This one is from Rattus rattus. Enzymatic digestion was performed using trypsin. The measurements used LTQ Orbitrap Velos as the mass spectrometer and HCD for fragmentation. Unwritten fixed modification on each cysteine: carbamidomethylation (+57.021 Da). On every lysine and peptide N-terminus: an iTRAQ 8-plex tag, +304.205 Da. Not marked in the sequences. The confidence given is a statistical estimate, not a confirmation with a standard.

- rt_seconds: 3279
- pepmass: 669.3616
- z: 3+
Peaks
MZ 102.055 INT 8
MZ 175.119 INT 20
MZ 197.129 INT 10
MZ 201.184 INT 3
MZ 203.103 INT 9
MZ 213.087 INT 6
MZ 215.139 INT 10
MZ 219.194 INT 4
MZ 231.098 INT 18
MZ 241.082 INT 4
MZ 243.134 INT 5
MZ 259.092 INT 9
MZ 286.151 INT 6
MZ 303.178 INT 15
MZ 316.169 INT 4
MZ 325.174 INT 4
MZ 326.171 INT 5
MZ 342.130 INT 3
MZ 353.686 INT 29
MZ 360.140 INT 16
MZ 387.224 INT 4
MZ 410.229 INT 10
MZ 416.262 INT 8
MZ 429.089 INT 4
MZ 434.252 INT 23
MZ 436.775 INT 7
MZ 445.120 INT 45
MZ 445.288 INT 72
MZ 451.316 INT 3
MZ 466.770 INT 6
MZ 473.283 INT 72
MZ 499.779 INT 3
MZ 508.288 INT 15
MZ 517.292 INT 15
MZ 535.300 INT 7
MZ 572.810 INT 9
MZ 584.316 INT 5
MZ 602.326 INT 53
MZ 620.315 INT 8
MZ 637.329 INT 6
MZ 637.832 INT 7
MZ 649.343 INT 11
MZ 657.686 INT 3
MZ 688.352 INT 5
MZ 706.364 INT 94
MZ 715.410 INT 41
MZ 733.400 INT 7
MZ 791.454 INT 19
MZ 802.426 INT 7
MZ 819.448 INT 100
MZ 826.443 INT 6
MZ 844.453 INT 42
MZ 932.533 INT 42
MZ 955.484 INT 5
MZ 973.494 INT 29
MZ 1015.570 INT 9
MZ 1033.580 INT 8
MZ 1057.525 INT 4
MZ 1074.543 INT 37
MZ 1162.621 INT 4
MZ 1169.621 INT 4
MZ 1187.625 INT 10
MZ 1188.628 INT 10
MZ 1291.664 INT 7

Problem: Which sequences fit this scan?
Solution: ETNGLLTEELEGLQR
Posterior probability: 99%

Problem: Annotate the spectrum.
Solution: 175.12 y(1) +R; 303.18 y(2) +Q; 416.26 y(3) +L; 473.28 y(4) +G; 602.33 y(5) +E; 715.41 y(6) +L; 844.45 y(7) +E; 973.49 y(8) +E; 1074.54 y(9) +T; 1187.63 y(10) +L; 434.25 b(1) +E; 535.30 b(2) +T; 649.34 b(3) +N; 706.36 b(4) +G; 819.45 b(5) +L; 932.53 b(6) +L; 1033.58 b(7) +T; 1162.62 b(8) +E; 1291.66 b(9) +E; 286.15 y(2)-NH3; 584.32 y(5)-H2O; 826.44 y(7)-H2O; 955.48 y(8)-H2O; 1057.53 y(9)-NH3; 1169.62 y(10)-H2O; 517.29 b(2)-H2O; 688.35 b(4)-H2O; 802.43 b(5)-NH3; 1015.57 b(7)-H2O; 791.45 a(5); 197.13 internal-LT-H2O; 203.10 internal-TE-CO; 213.09 internal-TE-H2O; 215.14 internal-LT; 231.10 internal-TE; 241.08 internal-EE-H2O; 243.13 internal-EL; 259.09 internal-EE; 342.13 internal-TEE-H2O; 360.14 internal-TEE; 102.06 Imm-E; 1188.63 y(10) isotope

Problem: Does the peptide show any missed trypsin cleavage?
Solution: Missed sites: 0.

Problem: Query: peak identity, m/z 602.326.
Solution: mz=602.326; ion=y(5); description=the last 5 residues (EGLQR), charge 1+